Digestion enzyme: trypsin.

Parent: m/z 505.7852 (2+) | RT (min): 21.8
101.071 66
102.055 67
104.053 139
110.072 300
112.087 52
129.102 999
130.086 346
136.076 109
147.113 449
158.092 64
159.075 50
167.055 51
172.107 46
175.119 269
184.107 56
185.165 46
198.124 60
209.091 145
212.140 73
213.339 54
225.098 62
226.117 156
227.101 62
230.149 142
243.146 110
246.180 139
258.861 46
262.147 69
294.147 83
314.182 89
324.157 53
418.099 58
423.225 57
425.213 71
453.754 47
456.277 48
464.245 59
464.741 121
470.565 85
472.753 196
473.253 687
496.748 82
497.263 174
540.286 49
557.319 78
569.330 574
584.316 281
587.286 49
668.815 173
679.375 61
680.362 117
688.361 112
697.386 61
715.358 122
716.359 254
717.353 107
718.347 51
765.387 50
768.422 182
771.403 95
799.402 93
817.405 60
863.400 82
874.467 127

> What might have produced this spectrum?
NKAQPPEVK
Chance of being right: 0.99

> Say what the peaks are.
101.071: Q immonium | 102.055: E immonium | 129.102: y1-H2O | 130.086: y1-NH3 | 147.113: y1 | 226.117: b2-NH3 | 243.146: b2 | 246.180: y2 | 314.182: b3 | 324.157: int. PPE | 423.225: int. PPEV | 425.213: b4-NH3 | 569.330: y5 | 679.375: y6-H2O | 680.362: y6-NH3 | 697.386: y6 | 765.387: b7 | 768.422: y7

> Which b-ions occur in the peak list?
b2, b3 and b7.

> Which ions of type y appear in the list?
y1, y2, y5, y6 and y7.